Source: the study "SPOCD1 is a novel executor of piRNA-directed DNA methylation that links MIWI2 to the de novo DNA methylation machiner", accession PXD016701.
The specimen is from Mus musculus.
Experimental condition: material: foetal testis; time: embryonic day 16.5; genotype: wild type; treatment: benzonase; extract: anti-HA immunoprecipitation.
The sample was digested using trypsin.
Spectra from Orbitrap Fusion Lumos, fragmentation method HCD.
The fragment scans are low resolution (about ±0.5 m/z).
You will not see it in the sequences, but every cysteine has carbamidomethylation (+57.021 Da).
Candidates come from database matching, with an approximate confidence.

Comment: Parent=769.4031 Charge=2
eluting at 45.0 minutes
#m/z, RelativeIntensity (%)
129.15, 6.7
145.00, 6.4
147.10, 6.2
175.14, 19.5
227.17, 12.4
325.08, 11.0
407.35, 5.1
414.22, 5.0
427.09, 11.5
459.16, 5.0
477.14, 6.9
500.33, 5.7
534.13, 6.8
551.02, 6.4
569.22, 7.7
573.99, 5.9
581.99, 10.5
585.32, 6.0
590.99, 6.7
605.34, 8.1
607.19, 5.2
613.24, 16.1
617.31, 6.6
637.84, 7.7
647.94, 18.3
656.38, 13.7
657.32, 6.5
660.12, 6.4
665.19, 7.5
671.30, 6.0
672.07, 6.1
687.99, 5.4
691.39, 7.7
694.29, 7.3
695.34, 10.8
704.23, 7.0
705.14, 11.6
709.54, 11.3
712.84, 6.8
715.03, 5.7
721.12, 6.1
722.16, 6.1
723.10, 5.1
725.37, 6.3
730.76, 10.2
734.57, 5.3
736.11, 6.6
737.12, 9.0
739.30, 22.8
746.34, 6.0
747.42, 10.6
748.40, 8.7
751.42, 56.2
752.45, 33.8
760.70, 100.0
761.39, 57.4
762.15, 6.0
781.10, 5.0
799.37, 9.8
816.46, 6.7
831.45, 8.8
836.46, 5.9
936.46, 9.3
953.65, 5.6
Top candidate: ILMNLHNNEAGRR
ID confidence: 0.99
Formula: C63H108N24O19S
Calculated monoisotopic mass: 1536.7943 Da
Precursor mass error: -1.7 ppm
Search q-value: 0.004
Taxon: Mus musculus
Measured neutral mass: 1536.792 Da
Residues the ladder does not order: M3-L5, N8-E9, A10-R12
Peak identities:
  175.14 y1+
  227.17 b2+
  459.16 y4+
  581.99 y10-H2O++
  585.32 b5+
  656.38 y11++
  760.70 prec-H2O++
  761.39 prec-NH3++
  799.37 y7-NH3+
  816.46 y7+
  836.46 b7+
  936.46 y8-NH3+